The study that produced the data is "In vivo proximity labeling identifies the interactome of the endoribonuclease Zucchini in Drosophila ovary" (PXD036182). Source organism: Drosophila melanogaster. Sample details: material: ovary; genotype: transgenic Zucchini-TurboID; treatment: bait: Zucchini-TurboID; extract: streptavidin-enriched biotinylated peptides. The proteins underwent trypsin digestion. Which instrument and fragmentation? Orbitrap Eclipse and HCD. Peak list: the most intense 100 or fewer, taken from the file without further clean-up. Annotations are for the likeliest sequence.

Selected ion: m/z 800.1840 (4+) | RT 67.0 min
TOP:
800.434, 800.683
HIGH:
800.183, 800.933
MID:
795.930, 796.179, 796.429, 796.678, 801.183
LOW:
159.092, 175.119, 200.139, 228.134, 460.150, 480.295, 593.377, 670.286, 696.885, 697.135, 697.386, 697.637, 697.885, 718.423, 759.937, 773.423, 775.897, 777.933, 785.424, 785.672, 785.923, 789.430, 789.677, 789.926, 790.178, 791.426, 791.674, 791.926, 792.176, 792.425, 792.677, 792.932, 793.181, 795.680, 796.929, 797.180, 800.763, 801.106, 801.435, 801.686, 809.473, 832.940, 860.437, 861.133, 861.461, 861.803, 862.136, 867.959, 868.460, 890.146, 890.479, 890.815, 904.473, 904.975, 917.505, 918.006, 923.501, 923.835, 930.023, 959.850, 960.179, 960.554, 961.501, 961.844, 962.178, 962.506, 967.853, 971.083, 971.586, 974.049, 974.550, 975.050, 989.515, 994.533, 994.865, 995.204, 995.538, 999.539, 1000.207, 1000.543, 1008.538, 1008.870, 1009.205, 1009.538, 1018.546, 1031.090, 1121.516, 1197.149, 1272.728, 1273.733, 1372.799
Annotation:
159.09: imm(W)
175.12: y1
775.90: y13++
795.68: prec-H2O++++
795.93: prec-NH3++++
796.18: prec-NH3++++ 13C
796.43: prec-NH3++++ 13C2
796.68: prec-NH3++++ 13C3
800.18: prec++++
800.43: prec++++ 13C
800.68: prec++++ 13C2
800.93: prec++++ 13C3
860.44: y8-NH3
867.96: y15++
868.46: y15++ 13C
917.51: b16++
918.01: b16++ 13C
974.05: b17++
974.55: b17++ 13C
975.05: b17++ 13C2
1008.54: b27+++
1008.87: b27+++ 13C
1009.21: b27+++ 13C2
1009.54: b27+++ 13C3
1121.52: y10-NH3
Best candidate: QAVDVSPLRRVNQAIWLLC(+57.02)TGAREAAFR
Est. probability: 45%
Close rivals: QAVDVSPLRRVNQAIWLIC(+57.02)TGAREAAFR (prob. 45%)
The sequence fits with Ile and with Leu.
Precursor neutral mass: 3196.707 Da